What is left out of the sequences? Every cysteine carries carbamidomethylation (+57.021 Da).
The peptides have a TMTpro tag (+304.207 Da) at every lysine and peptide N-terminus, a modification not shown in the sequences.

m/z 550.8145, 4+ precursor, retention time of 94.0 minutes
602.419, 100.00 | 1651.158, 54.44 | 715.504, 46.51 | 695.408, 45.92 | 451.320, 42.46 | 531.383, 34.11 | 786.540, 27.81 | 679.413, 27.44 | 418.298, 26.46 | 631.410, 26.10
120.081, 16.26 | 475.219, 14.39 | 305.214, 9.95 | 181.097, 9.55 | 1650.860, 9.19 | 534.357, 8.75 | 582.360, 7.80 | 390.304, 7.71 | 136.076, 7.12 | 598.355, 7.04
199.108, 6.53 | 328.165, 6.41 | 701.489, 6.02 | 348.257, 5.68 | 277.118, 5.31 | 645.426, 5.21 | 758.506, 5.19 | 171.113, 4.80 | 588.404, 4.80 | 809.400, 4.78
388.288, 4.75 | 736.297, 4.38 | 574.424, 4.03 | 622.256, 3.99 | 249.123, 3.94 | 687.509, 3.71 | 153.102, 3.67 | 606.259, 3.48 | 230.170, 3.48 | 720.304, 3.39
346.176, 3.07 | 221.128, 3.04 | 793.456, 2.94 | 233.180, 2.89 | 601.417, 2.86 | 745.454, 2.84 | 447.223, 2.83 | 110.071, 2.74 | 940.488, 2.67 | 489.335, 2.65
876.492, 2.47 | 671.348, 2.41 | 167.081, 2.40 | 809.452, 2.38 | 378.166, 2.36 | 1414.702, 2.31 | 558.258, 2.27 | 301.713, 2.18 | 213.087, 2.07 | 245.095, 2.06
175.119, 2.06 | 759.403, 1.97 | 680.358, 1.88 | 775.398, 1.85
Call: ILALAPTFEMNPM[Oxidation]K
ID confidence: 0.55
Could also be: ILALAPTFEM[Oxidation]NPMK 0.40
Protein: Contactin-1 (Cntn1, Q63198)
Protein positions: 408-421
Neutral mass: 2199.229 Da
Assignments for the first candidate: y1 at 451.320 | y2 at 598.355 | y3 at 695.408 | y4 at 809.452 | y5 at 940.488 | y9 at 1414.702 | b1 at 418.298 | b2 at 531.383 | b3 at 602.419 | b4 at 715.504 | b5 at 786.540 | y2-64 at 534.357 | y3-64 at 631.410 | y4-64 at 745.454 | y5-64 at 876.492 | a1 at 390.304 | a3 at 574.424 | a4 at 687.509 | internal PT-28 at 171.113 | internal PT-18 at 181.097 | internal PT at 199.108 | internal TF-28 at 221.128 | internal PM[Oxidation] at 245.095 | internal TF at 249.123 | internal FE at 277.118 | internal PTF-18 at 328.165 | internal PTF at 346.176 | internal TFE at 378.166 | internal PTFE at 475.219 | internal PTFEM at 606.259 | internal PTFEMN at 720.304 | imm(F) at 120.081 | cleaved tag at 305.214

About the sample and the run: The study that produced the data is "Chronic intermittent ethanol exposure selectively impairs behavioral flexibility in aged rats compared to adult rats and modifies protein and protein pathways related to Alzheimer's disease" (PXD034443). This sample is of Rattus norvegicus origin. Experimental condition: material: hippocampus; time: aged (70 weeks old at start); tmt mix: ethanol gavage and water gavage rats; fraction: 23. The proteins had been digested by trypsin. Mass spectrometer used: Q Exactive HF.